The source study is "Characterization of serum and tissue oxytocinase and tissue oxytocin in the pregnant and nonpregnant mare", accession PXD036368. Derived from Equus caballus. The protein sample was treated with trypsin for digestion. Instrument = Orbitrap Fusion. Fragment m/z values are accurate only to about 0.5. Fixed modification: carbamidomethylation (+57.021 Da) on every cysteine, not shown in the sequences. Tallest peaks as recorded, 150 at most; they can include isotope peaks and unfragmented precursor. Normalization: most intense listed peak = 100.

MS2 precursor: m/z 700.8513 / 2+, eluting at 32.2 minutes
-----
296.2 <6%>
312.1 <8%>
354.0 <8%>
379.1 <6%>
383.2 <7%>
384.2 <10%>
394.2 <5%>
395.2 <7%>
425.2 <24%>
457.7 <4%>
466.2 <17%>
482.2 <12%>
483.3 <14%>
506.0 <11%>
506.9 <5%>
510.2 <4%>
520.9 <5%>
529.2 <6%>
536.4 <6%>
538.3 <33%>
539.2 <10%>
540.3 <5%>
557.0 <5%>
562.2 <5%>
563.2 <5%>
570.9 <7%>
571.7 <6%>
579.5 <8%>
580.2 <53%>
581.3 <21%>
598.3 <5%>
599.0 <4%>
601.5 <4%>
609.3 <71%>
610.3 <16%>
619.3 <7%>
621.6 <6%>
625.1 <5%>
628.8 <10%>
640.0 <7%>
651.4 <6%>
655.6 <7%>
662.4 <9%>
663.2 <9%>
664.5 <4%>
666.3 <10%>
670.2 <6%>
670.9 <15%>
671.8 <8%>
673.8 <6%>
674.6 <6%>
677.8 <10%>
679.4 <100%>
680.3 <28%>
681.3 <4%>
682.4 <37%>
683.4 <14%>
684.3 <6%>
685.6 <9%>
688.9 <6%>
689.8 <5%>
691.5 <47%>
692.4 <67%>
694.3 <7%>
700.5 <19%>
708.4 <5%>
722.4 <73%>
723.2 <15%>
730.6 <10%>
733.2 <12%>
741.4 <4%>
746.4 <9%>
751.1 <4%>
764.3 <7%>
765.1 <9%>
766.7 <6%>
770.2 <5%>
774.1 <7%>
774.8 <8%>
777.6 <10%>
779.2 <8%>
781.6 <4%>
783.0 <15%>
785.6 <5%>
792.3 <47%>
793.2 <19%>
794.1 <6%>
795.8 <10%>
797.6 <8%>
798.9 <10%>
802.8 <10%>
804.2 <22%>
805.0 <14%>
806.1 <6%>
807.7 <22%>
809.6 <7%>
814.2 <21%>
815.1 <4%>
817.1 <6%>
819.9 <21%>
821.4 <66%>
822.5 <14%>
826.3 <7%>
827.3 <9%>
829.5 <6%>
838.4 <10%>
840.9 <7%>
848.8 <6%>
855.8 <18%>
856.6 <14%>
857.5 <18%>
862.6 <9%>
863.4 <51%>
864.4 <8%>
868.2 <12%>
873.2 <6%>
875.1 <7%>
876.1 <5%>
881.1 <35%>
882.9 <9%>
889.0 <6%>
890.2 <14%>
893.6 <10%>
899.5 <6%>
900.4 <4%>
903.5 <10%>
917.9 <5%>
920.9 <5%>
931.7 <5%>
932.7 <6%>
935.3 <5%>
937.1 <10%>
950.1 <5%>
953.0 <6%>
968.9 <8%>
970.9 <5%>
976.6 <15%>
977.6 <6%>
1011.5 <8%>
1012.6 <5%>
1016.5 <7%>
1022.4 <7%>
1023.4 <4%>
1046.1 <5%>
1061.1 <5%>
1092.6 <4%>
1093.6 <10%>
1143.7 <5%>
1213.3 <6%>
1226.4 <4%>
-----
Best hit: [Gln->pyro-Glu]-QQNALAIVNSGM[Oxidation]R (99%)
Mods: cyclisation to pyroglutamate on the N-terminus and oxidation on M12
Annotation: 379.1 -> y3 | 466.2 -> y4 | 580.2 -> y5 | 679.4 -> y6 | 792.3 -> y7 | 863.4 -> y8 | 976.6 -> y9 | 354.0 -> b3 | 425.2 -> b4 | 538.3 -> b5 | 609.3 -> b6 | 722.4 -> b7 | 821.4 -> b8 | 562.2 -> y5-H2O | 563.2 -> y5-NH3 | 1143.7 -> y11-H2O | 691.5 -> parent-H2O^2 | 539.2 -> b5 isotope | 581.3 -> y5 isotope | 610.3 -> b6 isotope | 680.3 -> y6 isotope | 723.2 -> b7 isotope | 793.2 -> y7 isotope | 822.5 -> b8 isotope | 864.4 -> y8 isotope | 977.6 -> y9 isotope